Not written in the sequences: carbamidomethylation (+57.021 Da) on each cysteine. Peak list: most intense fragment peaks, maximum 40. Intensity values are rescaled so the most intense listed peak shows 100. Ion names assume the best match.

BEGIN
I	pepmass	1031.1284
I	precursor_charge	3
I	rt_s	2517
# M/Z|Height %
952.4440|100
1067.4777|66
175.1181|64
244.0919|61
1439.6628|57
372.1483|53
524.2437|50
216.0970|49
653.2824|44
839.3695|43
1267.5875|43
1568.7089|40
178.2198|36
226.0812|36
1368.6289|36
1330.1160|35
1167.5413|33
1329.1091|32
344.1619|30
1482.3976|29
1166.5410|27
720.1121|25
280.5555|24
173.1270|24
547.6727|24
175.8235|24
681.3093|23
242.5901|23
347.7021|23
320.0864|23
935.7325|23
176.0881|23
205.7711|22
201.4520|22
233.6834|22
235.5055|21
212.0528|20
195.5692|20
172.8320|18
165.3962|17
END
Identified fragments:
y(1) +R 175.12
y(4) +SFD 524.24
y(5) +E 653.28
y(6) +W 839.37
y(7) +L 952.44
y(8) +D 1067.48
y(9) +V 1166.54
y(10) +T 1267.59
y(11) +T 1368.63
y(12) +A 1439.66
y(13) +E 1568.71
b(2) +NE 244.09
b(3) +Q 372.15
b(2)-H2O 226.08
a(2) 216.10
internal PM[Oxidation]V 344.16
y(9) M+1 1167.54
Candidate peptides:
1. NEQPM[Oxidation]VSLDHQEVEATTVDLWESFDR (confidence 90%)
2. NEQPMVSLDH[Oxidation]QEVEATTVDLWESFDR (confidence 5%)
These differ only in where the modification sits.
Modified residues: oxidation on M5 | Molecular formula: C132H199N35O49S | Precursor error: -7.9 ppm | Share of listed intensity explained: 60% | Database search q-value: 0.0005 | From protein: 4Fe-4S ferredoxin, iron-sulfur binding domain protein (Fjoh_1635, A5FJF2) | Species: Flavobacterium johnsoniae | Cleavage: one end was not made by the enzyme | Order taken from the database: N1-E2, P4-V13, S23-D25

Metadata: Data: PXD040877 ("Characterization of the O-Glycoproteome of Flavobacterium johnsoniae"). Source organism: Flavobacterium johnsoniae UW101. Sample details: strain: UW101; material: soluble fraction; extract: SDS-PAGE gel bands, trypsin digest. Proteins were subjected to digestion with trypsin. What were the spectra measured on? Orbitrap Fusion Lumos.